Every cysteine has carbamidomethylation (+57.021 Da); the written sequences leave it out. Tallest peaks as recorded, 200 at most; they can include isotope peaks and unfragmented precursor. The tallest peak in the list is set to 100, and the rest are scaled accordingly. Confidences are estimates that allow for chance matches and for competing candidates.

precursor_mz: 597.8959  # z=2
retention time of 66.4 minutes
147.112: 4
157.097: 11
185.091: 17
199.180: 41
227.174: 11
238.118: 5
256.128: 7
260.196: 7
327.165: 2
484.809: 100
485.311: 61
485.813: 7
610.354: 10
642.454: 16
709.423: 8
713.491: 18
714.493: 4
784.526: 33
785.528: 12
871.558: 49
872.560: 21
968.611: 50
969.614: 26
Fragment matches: 147.112: y(1), 260.196: y(2), 642.454: y(6), 713.491: y(7), 784.526: y(8), 871.558: y(9), 968.611: y(10), 484.809: y(10)²⁺, 227.174: b(2), 610.354: b(7), 199.180: a(2), 157.097: int PS-CO, 185.091: int PS, 238.118: int PSA-H2O, 256.128: int PSA, 327.165: int PSAA, 485.311: y(10)²⁺ 13C, 485.813: y(10)²⁺ 13C2, 714.493: y(7) 13C, 785.528: y(8) 13C, 872.560: y(9) 13C, 969.614: y(10) 13C
Leading candidate: LLPSAAGLLVLK (0.50); alternatively ILPSAAGLLVLK (0.50)
These differ only by I and L, which have the same mass.

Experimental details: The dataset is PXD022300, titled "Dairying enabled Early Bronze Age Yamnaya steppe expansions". The sample: organism: Homo sapiens; material: dental calculus (ancient). Enzymatic digestion was performed using trypsin. The mass spectrometer was Q Exactive HF.